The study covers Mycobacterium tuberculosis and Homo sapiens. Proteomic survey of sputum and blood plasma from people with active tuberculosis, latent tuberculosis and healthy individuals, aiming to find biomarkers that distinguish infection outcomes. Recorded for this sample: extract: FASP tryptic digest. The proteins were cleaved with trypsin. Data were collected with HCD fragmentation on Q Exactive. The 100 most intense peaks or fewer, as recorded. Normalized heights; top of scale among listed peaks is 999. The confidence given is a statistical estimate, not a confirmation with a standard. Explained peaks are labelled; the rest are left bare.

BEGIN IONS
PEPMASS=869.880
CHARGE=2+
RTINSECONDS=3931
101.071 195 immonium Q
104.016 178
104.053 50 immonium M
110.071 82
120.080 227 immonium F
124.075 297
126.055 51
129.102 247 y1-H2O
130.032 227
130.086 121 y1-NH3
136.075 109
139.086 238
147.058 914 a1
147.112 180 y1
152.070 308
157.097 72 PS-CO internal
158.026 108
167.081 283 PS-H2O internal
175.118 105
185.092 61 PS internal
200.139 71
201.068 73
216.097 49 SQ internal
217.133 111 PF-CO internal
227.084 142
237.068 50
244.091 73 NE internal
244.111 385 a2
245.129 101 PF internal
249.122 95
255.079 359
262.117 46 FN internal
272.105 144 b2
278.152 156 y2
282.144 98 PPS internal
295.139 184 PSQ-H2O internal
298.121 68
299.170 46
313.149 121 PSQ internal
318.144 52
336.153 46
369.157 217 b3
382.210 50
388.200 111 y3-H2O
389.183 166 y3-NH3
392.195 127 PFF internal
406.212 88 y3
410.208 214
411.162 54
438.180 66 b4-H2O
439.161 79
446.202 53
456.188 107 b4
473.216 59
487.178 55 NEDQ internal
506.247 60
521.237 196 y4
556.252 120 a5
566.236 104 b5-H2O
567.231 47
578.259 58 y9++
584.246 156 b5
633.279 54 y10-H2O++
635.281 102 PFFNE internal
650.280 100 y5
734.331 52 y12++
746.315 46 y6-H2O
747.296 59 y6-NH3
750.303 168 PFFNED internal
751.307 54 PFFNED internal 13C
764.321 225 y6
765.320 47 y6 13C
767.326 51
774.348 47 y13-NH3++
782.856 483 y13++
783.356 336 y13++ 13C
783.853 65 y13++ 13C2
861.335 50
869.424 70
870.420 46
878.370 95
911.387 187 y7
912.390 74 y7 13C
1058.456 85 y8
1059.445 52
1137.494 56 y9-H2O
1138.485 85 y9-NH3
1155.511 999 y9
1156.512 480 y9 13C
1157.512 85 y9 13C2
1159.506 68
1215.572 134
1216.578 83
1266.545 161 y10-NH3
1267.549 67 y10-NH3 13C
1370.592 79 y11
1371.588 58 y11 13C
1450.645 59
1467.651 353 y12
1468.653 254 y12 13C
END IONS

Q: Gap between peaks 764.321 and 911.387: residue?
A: The observed gap, 147.066, agrees with the residue mass of phenylalanine (F), 147.068.

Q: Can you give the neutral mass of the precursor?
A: By the relation M = (m/z − 1.00728) × 2, M is 1737.745 Da.

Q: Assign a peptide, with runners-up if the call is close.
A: C[+71.0371]PPSQPFFNEDQMK
Chance of being right: 90%

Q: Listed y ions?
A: y1, y2, y3, y4, y5, y6, y7, y8, y9, y11, y12 and y13.

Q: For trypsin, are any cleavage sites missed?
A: None were missed.

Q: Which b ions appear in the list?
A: b2, b3, b4 and b5.